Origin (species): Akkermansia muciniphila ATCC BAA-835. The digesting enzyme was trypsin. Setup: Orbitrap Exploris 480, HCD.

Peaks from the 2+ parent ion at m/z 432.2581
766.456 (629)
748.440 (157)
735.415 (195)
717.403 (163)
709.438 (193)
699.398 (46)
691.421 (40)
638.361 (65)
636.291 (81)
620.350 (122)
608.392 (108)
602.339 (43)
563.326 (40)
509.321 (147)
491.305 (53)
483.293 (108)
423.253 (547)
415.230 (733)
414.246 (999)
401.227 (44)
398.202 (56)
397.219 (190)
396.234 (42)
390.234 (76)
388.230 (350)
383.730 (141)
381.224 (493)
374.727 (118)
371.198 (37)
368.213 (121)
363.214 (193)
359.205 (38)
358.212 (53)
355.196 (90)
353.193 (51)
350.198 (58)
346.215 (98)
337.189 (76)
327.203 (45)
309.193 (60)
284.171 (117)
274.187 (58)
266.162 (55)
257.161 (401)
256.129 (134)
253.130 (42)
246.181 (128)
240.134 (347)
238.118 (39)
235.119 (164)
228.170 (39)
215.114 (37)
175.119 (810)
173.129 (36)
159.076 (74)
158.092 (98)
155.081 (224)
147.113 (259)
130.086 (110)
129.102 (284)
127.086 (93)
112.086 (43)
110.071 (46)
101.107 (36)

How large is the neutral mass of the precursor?
862.502 Da; that is (m/z − 1.00728) times 2.

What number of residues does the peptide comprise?
It contains 8 residues.

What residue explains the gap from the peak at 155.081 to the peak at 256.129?
For a gap of 101.048, the match is threonine (T), with residue mass 101.048.

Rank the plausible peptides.
PGTVKPHK (firm, 99%)

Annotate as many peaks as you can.
mz,ion
147.113,y(1)
284.171,y(2)
381.224,y(3)
509.321,y(4)
608.392,y(5)
709.438,y(6)
766.456,y(7)
383.730,y(7)^2
155.081,b(2)
256.129,b(3)
355.196,b(4)
483.293,b(5)
717.403,b(7)
359.205,b(7)^2
129.102,y(1)-H2O
130.086,y(1)-NH3
266.162,y(2)-H2O
363.214,y(3)-H2O
491.305,y(4)-H2O
691.421,y(6)-H2O
346.215,y(6)-H2O^2
748.440,y(7)-H2O
374.727,y(7)-H2O^2
238.118,b(3)-H2O
337.189,b(4)-H2O
699.398,b(7)-H2O
350.198,b(7)-H2O^2
127.086,a(2)
327.203,a(4)
423.253,precursor-H2O^2
159.076,internal GT
228.170,internal VK
235.119,internal PH
101.107,imm(K)
110.071,imm(H)

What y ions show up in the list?
y1, y2, y3, y4, y5, y6 and y7.

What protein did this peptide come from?
Elongation factor Tu (tuf, B2UQY9), residues 296 to 303.

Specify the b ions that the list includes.
b2, b3, b4, b5 and b7.